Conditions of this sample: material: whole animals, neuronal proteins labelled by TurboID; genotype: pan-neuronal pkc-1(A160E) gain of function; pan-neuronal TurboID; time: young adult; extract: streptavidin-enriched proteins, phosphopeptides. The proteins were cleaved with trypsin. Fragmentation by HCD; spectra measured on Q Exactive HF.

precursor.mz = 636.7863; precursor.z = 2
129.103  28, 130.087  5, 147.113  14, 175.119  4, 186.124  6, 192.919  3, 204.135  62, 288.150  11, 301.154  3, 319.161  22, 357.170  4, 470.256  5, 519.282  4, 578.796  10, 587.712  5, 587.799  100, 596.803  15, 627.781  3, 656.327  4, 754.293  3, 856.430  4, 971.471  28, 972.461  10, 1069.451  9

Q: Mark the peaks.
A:
129.103  y1-H2O
130.087  y1-NH3
147.113  y1
186.124  y2-H2O
204.135  y2
288.150  b2
301.154  y3-H2O
319.161  y3
357.170  b3-H3PO4
470.256  b4-H3PO4
519.282  y5
587.799  p-H3PO4^2
627.781  p-H2O^2
656.327  b6-H3PO4
754.293  b6
856.430  b8-H3PO4
971.471  b9-H3PO4
1069.451  b9

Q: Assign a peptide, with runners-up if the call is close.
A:
- RMS[+79.9663]IGESIDGK [0.99]

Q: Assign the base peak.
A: Peak m/z 587.799 -> p-H3PO4^2: the whole peptide after loss of phosphoric acid.

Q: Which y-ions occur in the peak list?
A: y1, y2, y3 and y5.